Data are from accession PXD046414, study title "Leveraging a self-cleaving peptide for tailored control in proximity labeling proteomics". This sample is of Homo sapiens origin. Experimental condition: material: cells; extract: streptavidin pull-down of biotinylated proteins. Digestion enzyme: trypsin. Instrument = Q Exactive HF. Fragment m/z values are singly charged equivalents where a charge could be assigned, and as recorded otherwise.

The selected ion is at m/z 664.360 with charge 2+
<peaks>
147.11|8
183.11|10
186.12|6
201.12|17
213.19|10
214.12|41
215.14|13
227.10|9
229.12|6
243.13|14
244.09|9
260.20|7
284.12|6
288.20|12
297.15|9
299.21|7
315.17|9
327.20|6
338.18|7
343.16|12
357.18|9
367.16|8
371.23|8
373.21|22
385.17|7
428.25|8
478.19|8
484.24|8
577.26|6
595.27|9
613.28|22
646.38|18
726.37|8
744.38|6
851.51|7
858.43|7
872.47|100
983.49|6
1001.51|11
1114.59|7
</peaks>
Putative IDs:
1. GGVLEPEGTVEIK (very strong, 99%)
Modified residues: none
Chemical formula: C58H98N14O21
Share of listed intensity explained: 67%
Protein match: Acetyl-CoA carboxylase 2 (ACACB, O00763)
Location: 2226-2238
Organism: Homo sapiens
Measured neutral mass: 1326.705 Da
Order not fixed by the main ion series: G1-V3, P6-E7, G8-E11
Marked peaks: 872.47 y8; 214.12 b3; 613.28 int PEGTVE; 646.38 y6; 201.12 int TV; 243.13 int LE; 215.14 int LE-CO; 1001.51 y9; 183.11 int TV-H2O; 227.10 int EP; 147.11 y1; 484.24 int PEGTV; 371.23 y3-H2O; 385.17 int PEGT; 299.21 a4; 260.20 y2; 1114.59 y10; 327.20 b4; 229.12 int VE; 983.49 y9-H2O; 284.12 int PEG; 186.12 a3